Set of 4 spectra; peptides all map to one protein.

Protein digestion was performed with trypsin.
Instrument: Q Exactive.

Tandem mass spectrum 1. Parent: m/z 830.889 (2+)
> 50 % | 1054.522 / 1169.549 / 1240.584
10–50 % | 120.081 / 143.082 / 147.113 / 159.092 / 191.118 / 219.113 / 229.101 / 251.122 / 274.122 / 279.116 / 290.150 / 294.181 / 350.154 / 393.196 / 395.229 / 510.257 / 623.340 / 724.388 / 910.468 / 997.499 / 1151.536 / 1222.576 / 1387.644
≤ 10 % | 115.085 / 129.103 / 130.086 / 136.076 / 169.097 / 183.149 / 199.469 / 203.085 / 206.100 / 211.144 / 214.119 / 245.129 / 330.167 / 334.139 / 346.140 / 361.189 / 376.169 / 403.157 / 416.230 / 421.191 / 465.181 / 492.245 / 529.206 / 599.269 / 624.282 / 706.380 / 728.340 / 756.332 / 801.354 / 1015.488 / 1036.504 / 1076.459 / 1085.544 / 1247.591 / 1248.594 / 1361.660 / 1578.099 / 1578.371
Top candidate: AAMFADGSWTLDTFK
ID confidence: firm
Runners-up: none
Assigned peaks: 147.113 y1; 294.181 y2; 395.229 y3; 510.257 y4; 623.340 y5; 724.388 y6; 910.468 y7; 997.499 y8; 1054.522 y9; 1169.549 y10; 1240.584 y11; 1387.644 y12; 143.082 b2; 274.122 b3; 421.191 b4; 129.103 y1-H2O; 130.086 y1-NH3; 492.245 y4-H2O; 706.380 y6-H2O; 1036.504 y9-H2O; 1222.576 y11-H2O; 115.085 a2; 393.196 a4; 191.118 internal FA-CO; 203.085 internal AM; 219.113 internal FA; 251.122 internal MF-CO; 279.116 internal MF; 330.167 internal TLD; 334.139 internal FAD; 350.154 internal AMF; 465.181 internal MFAD; 120.081 immonium F; 159.092 immonium W

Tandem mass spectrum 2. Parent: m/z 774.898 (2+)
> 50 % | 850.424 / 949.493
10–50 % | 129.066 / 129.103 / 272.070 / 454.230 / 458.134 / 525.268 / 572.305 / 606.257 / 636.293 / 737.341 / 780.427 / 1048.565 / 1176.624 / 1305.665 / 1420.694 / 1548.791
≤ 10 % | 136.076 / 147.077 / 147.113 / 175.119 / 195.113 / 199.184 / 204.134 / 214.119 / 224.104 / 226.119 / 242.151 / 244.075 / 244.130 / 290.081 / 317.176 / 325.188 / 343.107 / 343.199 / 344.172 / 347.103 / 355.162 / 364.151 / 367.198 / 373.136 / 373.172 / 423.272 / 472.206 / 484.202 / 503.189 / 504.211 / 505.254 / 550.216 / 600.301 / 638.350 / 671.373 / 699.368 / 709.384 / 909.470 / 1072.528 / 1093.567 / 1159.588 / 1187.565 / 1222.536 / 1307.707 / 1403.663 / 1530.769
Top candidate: KDEQVVLTMGSWR
ID confidence: firm
Runners-up: none
Assigned peaks: 175.119 y1; 505.254 y4; 636.293 y5; 737.341 y6; 850.424 y7; 949.493 y8; 1048.565 y9; 1176.624 y10; 1305.665 y11; 1420.694 y12; 244.130 b2; 373.172 b3; 600.301 b5; 699.368 b6; 344.172 y2-NH3; 1159.588 y10-NH3; 1403.663 y12-NH3; 226.119 b2-H2O; 355.162 b3-H2O; 484.202 b4-NH3; 572.305 a5; 671.373 a6; 1548.791 p; 373.136 internal DEQ; 472.206 internal DEQV
Apparently also in the isolation window: EC[Carbamidomethyl]ADYEAAIASYGK, charge 2, m/z 774.34; its peaks: 147.113 y1; 204.134 y2; 290.081 b2; 367.198 y3; 454.230 y4; 525.268 y5; 638.350 y6; 780.427 y8; 909.470 y9; 1072.528 y10; 1187.565 y11

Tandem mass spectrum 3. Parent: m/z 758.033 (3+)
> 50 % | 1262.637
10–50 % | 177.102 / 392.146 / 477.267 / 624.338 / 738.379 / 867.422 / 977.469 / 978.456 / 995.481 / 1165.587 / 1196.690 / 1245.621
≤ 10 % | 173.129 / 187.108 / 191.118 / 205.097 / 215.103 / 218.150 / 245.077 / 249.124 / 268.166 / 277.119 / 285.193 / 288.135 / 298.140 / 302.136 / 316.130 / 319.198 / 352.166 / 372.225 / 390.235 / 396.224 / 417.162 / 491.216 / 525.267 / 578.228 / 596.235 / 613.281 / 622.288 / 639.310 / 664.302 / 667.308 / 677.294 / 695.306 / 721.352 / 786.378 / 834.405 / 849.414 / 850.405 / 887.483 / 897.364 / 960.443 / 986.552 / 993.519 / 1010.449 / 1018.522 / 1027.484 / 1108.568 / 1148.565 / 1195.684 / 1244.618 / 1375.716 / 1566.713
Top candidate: GFFEDVSDLPGLQENFSATAK
ID confidence: firm
Runners-up: none
Assigned peaks: 218.150 y2; 319.198 y3; 390.235 y4; 477.267 y5; 624.338 y6; 738.379 y7; 867.422 y8; 995.481 y9; 1108.568 y10; 1165.587 y11; 1262.637 y12; 1375.716 y13; 205.097 b2; 352.166 b3; 596.235 b5; 695.306 b6; 897.364 b8; 1010.449 b9; 372.225 y4-H2O; 187.108 y4-NH3 2+; 721.352 y7-NH3; 849.414 y8-H2O; 977.469 y9-H2O; 978.456 y9-NH3; 1148.565 y11-NH3; 1244.618 y12-H2O; 1245.621 y12-NH3; 578.228 b5-H2O; 677.294 b6-H2O; 177.102 a2; 667.308 a6; 215.103 internal DV; 245.077 internal ED; 249.124 internal FE-CO; 268.166 internal LPG; 277.119 internal FE; 302.136 internal DVS; 392.146 internal FED; 396.224 internal PGLQ; 417.162 internal DVSD; 491.216 internal FEDV; 525.267 internal PGLQE; 639.310 internal PGLQEN

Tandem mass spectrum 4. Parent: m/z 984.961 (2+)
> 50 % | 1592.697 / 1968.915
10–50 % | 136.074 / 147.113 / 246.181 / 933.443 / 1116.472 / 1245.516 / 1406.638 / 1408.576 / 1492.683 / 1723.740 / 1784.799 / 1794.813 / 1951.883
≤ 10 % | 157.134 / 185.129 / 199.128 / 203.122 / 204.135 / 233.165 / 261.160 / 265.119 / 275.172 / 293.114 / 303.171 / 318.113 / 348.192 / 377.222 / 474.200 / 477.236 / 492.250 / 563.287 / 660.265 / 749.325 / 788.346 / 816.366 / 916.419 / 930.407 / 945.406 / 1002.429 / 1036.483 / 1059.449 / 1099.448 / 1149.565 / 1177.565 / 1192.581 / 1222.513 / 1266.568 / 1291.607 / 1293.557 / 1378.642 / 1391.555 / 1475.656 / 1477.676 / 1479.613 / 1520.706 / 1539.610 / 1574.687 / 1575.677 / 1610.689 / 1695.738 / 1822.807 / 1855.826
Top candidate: LAYENGERPFNDADMVK
ID confidence: firm
Runners-up: none
Assigned peaks: 147.113 y1; 246.181 y2; 377.222 y3; 492.250 y4; 563.287 y5; 1036.483 y9; 1192.581 y10; 1378.642 y12; 1492.683 y13; 1784.799 y15; 1855.826 y16; 185.129 b2; 348.192 b3; 477.236 b4; 933.443 b8; 1177.565 b10; 1291.607 b11; 1406.638 b12; 1477.676 b13; 1592.697 b14; 1723.740 b15; 1822.807 b16; 1475.656 y13-NH3; 916.419 b8-NH3; 1574.687 b14-H2O; 1575.677 b14-NH3; 788.346 b14-NH3 2+; 157.134 a2; 1149.565 a10; 1695.738 a15; 1794.813 a16; 1968.915 p; 265.119 internal YE-CO; 293.114 internal YE; 318.113 internal ADM; 474.200 internal PFND; 660.265 internal PFNDAD; 136.074 immonium Y

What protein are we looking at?
Probable sugar-binding periplasmic protein (FUT82_15225, A0A0B7GUY2, Treponema phagedenis).

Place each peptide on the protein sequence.
KDEQVVLTMGSWR (28-40), GFFEDVSDLPGLQENFSATAK (104-124), LAYENGERPFNDADMVK (213-229), AAMFADGSWTLDTFK (262-276).

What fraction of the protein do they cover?
Coverage by residue: 66 of 421 (16%).